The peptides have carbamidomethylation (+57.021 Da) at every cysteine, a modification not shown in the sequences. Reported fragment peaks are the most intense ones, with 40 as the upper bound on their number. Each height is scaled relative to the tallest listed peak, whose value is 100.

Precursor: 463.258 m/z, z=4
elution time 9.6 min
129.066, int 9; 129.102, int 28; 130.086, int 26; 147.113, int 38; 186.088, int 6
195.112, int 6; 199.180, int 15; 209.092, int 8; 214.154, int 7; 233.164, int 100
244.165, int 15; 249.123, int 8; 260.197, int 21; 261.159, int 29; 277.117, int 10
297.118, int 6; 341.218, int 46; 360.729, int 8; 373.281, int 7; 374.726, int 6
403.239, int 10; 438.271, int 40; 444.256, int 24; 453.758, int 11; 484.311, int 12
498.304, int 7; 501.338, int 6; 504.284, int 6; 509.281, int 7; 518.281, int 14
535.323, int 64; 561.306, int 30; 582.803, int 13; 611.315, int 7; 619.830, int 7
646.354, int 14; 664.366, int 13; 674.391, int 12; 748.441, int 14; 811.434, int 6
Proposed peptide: IIDRIHGTEEGQQILK (0.99)
Mods: none
Share of listed intensity explained: 34%
Backbone bonds with an ion: 11 of 15
From protein: Nuclear mitotic apparatus protein 1 (NUMA1, Q14980)
Protein's organism: Homo sapiens
Measured neutral mass: 1849.003 Da
Order not shown by the fragments: I1-R4, I5-H6
Peak assignments:
147.113  y1 +K
260.197  y2 +L
373.281  y3 +I
501.338  y4 +Q
498.304  b4
748.441  b6 +IH
374.726  b6^2+
403.239  b7^2+ +G
453.758  b8^2+ +T
518.281  b9^2+ +E
582.803  b10^2+ +E
611.315  b11^2+ +G
129.102  y1-18
130.086  y1-17
484.311  y4-17
509.281  b9-18^2+
199.180  a2
Another precursor seems to contribute: IFEPPPPK, charge 2, m/z 462.76; its peaks: y2 244.165, b2 261.159, y3 341.218, y4 438.271, y5 535.323, y6 664.366, y7 811.434

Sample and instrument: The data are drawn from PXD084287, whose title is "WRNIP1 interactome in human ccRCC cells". Source organism: Homo sapiens. Recorded for this sample: strain: 786-O; material: cell lysate immunoprecipitate; health: clear cell renal cell carcinoma; treatment: MG132; time: 6 h; extract: anti-WRNIP1 immunoprecipitation. Protease: trypsin. The peptide ions were fragmented by HCD; the mass spectrometer was Q Exactive HF.